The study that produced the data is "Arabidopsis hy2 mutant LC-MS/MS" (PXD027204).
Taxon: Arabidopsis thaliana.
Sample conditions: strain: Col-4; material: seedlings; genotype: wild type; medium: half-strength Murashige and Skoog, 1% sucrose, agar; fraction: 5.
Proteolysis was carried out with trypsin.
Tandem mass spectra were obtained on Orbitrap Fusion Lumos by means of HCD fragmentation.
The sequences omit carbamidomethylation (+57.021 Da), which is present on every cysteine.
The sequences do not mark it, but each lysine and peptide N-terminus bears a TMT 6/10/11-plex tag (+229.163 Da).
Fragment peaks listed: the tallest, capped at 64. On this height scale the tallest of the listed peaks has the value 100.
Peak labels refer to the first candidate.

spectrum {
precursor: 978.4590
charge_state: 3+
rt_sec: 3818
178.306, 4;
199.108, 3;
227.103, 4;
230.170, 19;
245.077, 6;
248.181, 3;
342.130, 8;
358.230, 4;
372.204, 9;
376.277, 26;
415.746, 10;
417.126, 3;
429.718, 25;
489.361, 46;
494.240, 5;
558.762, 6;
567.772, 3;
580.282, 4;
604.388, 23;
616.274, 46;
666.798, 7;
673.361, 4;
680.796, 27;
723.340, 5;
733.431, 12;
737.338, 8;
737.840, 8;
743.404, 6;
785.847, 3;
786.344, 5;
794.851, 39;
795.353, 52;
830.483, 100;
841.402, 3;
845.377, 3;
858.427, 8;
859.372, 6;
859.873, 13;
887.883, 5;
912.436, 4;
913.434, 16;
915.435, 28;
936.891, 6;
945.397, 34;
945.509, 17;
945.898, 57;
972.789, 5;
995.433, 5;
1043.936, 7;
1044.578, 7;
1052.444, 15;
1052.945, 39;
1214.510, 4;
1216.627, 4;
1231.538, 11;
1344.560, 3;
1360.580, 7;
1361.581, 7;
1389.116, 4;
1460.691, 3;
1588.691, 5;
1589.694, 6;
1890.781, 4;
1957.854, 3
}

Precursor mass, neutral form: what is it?
With 1.00728 as the proton mass, (m/z − 1.00728) × 3 = 2932.355 Da.

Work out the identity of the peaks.
199.108 internal PE-CO, 227.103 internal PE, 230.170 intact tag, 245.077 internal DE, 342.130 internal DPE, 358.230 b1, 372.204 b4^2+, 376.277 y1, 415.746 y5^2+, 417.126 internal DEGD, 429.718 b5^2+, 489.361 y2, 494.240 b6^2+, 558.762 b7^2+, 604.388 y3, 616.274 b8^2+, 680.796 b9^2+, 733.431 y4, 737.338 b10^2+, 737.840 b10^2+ 13C, 743.404 b4, 785.847 b11-H2O^2+, 786.344 b11-NH3^2+, 794.851 b11^2+, 795.353 b11^2+ 13C, 830.483 y5, 841.402 b5-NH3, 858.427 b5, 859.372 b12^2+, 887.883 b13^2+, 936.891 b14-NH3^2+, 945.397 b14^2+, 945.509 y6, 945.898 b14^2+ 13C, 972.789 prec-NH3^3+, 1043.936 b16-NH3^2+, 1044.578 y7, 1052.444 b16^2+, 1214.510 b8-NH3, 1216.627 y9, 1231.538 b8, 1360.580 b9, 1361.581 b9 13C, 1460.691 y11, 1588.691 b11, 1589.694 b11 13C

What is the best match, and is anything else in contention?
{"QNRDDEEDEIDEGDVDPEDLK": "99%"}

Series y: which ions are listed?
y1, y2, y3, y4, y5, y6, y7, y9 and y11.